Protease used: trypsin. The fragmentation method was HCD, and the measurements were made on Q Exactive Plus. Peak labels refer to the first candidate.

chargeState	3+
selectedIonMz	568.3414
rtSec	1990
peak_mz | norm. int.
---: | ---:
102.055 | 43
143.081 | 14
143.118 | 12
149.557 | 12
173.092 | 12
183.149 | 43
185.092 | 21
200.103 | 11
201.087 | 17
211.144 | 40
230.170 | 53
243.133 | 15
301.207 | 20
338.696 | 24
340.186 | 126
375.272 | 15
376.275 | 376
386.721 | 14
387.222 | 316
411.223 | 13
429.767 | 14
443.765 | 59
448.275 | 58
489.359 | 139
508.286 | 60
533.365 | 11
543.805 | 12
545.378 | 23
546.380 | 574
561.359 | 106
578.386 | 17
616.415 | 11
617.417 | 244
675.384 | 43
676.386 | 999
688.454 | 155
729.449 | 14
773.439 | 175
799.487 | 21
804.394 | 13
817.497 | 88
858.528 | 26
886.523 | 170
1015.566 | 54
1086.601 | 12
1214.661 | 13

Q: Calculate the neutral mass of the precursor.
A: First m/z − 1.00728, then × 3: 1702.002 Da.

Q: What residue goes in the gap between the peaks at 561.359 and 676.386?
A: They sit 115.027 apart, and that matches aspartate (D) (residue mass 115.027).

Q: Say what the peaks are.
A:
immonium E	102.06
AA internal	143.08
EA-CO internal	173.09
PL-CO internal	183.15
AAG internal	200.10
EA internal	201.09
PL internal	211.14
whole tag	230.17
LE internal	243.13
b1	301.21
PLE internal	340.19
y1	376.28
PLEA internal	411.22
b2	448.28
y2	489.36
a3	533.37
y3	546.38
b3	561.36
y4	617.42
b4	676.39
y5	688.45
b5	773.44
y6-H2O	799.49
y6	817.50
a6	858.53
b6	886.52
b7	1015.57
b8	1086.60
b10	1214.66

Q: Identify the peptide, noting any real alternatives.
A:
- [TMT6plex]-AFLDPLEAAGIK[TMT6plex] [confident]